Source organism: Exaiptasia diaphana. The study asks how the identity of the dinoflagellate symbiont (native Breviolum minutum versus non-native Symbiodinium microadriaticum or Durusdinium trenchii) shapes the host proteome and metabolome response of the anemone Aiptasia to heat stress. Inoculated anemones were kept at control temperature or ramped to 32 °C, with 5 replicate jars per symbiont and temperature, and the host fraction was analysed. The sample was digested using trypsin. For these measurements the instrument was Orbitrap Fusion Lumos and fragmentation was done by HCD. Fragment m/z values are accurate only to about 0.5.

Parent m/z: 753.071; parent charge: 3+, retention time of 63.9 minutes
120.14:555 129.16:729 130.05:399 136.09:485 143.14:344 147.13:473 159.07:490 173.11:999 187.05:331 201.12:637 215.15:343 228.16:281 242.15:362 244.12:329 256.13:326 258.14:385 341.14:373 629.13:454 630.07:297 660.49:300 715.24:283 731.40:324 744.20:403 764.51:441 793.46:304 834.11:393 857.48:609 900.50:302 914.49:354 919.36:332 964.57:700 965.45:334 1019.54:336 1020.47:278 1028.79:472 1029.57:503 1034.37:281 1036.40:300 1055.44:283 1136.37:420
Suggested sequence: SLETLE[Carbamidomethyl]GSSPDKQIGVELVAK
Certainty: 0.40
Other contenders: SLETLEGSSPD[Carbamidomethyl]KQIGVELVAK (0.15); SLETLEGSSPDKQIGVE[Carbamidomethyl]LVAK (0.10)
Neutral mass: 2256.191 Da
Ions assigned (top candidate):
120.14 555 ?
129.16 729 y1-H2O
130.05 399 ?
136.09 485 ?
143.14 344 ?
147.13 473 y1
159.07 490 ?
173.11 999 a2
187.05 331 ?
201.12 637 b2
215.15 343 ?
228.16 281 ?
242.15 362 ?
244.12 329 ?
256.13 326 ?
258.14 385 ?
341.14 373 ?
629.13 454 ?
630.07 297 ?
660.49 300 ?
715.24 283 y7 or b13^2
731.40 324 ?
744.20 403 ?
764.51 441 y15^2
793.46 304 ?
834.11 393 ?
857.48 609 y16^2
900.50 302 ?
914.49 354 b17^2 or y17^2
919.36 332 ?
964.57 700 y18^2
965.45 334 ?
1019.54 336 ?
1020.47 278 ?
1028.79 472 ?
1029.57 503 ?
1034.37 281 ?
1036.40 300 ?
1055.44 283 ?
1136.37 420 ?